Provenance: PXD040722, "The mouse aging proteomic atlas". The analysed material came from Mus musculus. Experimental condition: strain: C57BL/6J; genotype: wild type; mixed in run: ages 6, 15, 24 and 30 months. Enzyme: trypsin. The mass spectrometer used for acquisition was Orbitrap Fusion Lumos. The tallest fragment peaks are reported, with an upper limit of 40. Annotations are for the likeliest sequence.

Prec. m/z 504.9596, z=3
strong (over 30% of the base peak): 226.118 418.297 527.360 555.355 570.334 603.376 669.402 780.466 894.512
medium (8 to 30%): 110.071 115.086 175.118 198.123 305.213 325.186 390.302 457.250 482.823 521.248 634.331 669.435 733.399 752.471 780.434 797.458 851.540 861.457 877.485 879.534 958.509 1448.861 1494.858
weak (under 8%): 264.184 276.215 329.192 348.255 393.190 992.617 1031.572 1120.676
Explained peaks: 110.071 immonium H, 175.118 y1, 198.123 int PQ-CO, 226.118 int PQ, 305.213 cleaved tag, 325.186 int PQV, 329.192 y3-CH4SO, 390.302 a1, 393.190 y3, 418.297 b1, 457.250 y4-CH4SO, 521.248 y4, 527.360 a2, 555.355 b2, 570.334 y5-CH4SO, 634.331 y5, 669.402 y6-CH4SO, 733.399 y6, 752.471 a4, 780.466 b4, 797.458 y7-CH4SO, 851.540 a5, 861.457 y7, 879.534 b5, 894.512 y8-CH4SO, 958.509 y8, 992.617 b6, 1031.572 y9-CH4SO, 1120.676 b7
Match: [+304.2071]-LHPQVLQAM[+15.9949]R
Chance of being right: 99%
Calculated mass: 1511.8567 Da; Explained intensity: 82%; Backbone bonds with an ion: 8 of 9; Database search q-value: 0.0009; Taxon: Mus musculus; Measured neutral mass: 1511.857 Da